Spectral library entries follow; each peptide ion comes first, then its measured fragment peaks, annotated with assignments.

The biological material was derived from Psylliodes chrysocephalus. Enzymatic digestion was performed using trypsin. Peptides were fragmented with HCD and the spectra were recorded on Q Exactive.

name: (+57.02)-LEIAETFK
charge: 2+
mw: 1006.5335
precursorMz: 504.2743
mz_values: [143.118, 86.097, 708.392, 272.160, 595.308, 837.439, 300.155, 147.113, 129.102, 120.081, 395.228, 136.076, 216.098, 522.303, 255.133, 294.181, 221.128, 621.373, 227.139, 171.113, 84.081, 72.081, 185.165, 173.128, 130.086, 201.123, 836.460, 199.144, 249.123, 70.066, 409.219, 110.072, 819.431, 175.119, 524.269, 98.097, 159.092, 105.066, 102.055, 101.071]
intensity_values: [999, 375, 238, 210, 153, 142, 128, 106, 98, 86, 86, 85, 80, 74, 73, 72, 67, 65, 65, 63, 62, 61, 61, 60, 55, 55, 53, 45, 43, 43, 42, 39, 38, 33, 33, 33, 29, 24, 23, 23]
annotation: ["a1", "immonium L/I", "y6", "a2", "y5", "y7", "b2", "y1", "y1-18", "immonium F", "y3", null, null, null, null, "y2", "TF-28 internal", null, null, "b1", "immonium K-17", null, null, null, "y1-17", null, null, null, "TF internal", null, null, null, "y7-18", null, "y4", null, null, null, "immonium E", null]
Confidence in the match: 85%

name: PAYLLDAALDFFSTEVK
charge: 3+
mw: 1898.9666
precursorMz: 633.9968
mz_values: [279.134, 972.464, 710.371, 225.124, 563.305, 243.134, 673.351, 857.433, 815.427, 229.119, 332.160, 744.392, 305.123, 201.123, 147.113, 445.243, 628.626, 235.108, 558.332, 476.272, 246.182, 356.218, 136.076, 157.134, 185.129, 169.097, 655.351, 428.734, 1085.539, 823.471, 300.156, 1043.543, 702.348, 133.086, 791.470, 564.299, 374.167, 417.249, 328.220, 371.191]
intensity_values: [999, 305, 263, 256, 243, 237, 209, 197, 188, 159, 136, 121, 121, 117, 113, 97, 89, 87, 85, 83, 83, 82, 51, 50, 47, 45, 44, 42, 41, 40, 40, 38, 38, 35, 31, 30, 30, 30, 29, 28]
annotation: [null, "y8", "y6", null, "y5", null, "b6", "y7", "b8", "LD internal", "b3", "b7", null, "LD-28 internal", "y1", "b4", null, "AY internal", "b5", "y4", "y2", null, "immonium Y", "AL-28 internal", "AL internal", "b2", "b6-18", null, "y9", null, "LDA internal", "b10", null, null, null, null, null, "a4", null, "LDAA internal"]
Confidence in the match: 99%

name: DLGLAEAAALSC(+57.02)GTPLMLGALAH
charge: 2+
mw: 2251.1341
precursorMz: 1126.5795
mz_values: [1327.649, 922.521, 812.415, 1440.735, 741.382, 1511.777, 468.259, 286.140, 1582.812, 670.340, 1080.590, 1240.623, 470.264, 581.350, 608.249, 599.304, 156.077, 1653.841, 204.087, 441.144, 925.506, 712.374, 794.414, 340.194, 1081.579, 1241.607, 399.221, 923.510, 699.328, 723.371, 554.225, 1154.567, 767.438, 305.106, 201.123, 628.293, 298.138, 625.319, 343.157, 1309.615]
intensity_values: [999, 679, 583, 541, 478, 450, 446, 408, 369, 353, 329, 328, 261, 255, 242, 237, 215, 208, 198, 190, 185, 183, 170, 155, 150, 146, 145, 145, 138, 137, 127, 126, 125, 119, 117, 114, 113, 112, 107, 107]
annotation: ["y13", "y9", "b9", "y14", "b8", "y15", "y5", "b3", "y16", "b7", "y11", "y12", "b5", "y6", null, "b6", "y1", "y17", null, null, "b10", "y7", "b9-18", "y3", null, null, "b4", null, null, "b8-18", null, "b12-18", null, null, "a2", null, null, null, null, null]
Confidence in the match: 99%

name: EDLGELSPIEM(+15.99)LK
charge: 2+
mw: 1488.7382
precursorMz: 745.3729
mz_values: [833.443, 245.077, 946.527, 201.123, 300.156, 1132.591, 187.071, 682.413, 769.445, 120.081, 173.128, 397.172, 340.148, 882.534, 727.421, 227.066, 526.213, 147.113, 136.076, 243.133, 544.222, 1068.592, 536.277, 129.102, 407.232, 229.118, 358.169, 312.155, 215.139, 357.176, 199.072, 415.181, 1075.569, 217.082, 275.172, 728.408, 175.119, 815.437, 130.086, 171.113]
intensity_values: [999, 936, 609, 600, 533, 508, 468, 468, 428, 427, 396, 380, 303, 300, 284, 274, 268, 261, 252, 244, 243, 239, 227, 213, 209, 199, 193, 183, 181, 169, 160, 157, 154, 151, 141, 141, 131, 129, 124, 122]
annotation: ["y7", "b2", "y8", "LS internal", "LGE internal", "y10", "GE internal", "y6-64", "y7-64", null, "LS-28 internal", "b4-18", "b3-18", "y8-64", null, "b2-18", "b5-18", "y1", null, "EL internal", "b5", "y10-64", "y4", "y1-18", "y3", "DL internal", null, null, "EL-28 internal", null, null, "b4", "y9", "a2", null, null, null, "y7-18", "y1-17", "LG internal"]
Confidence in the match: 99%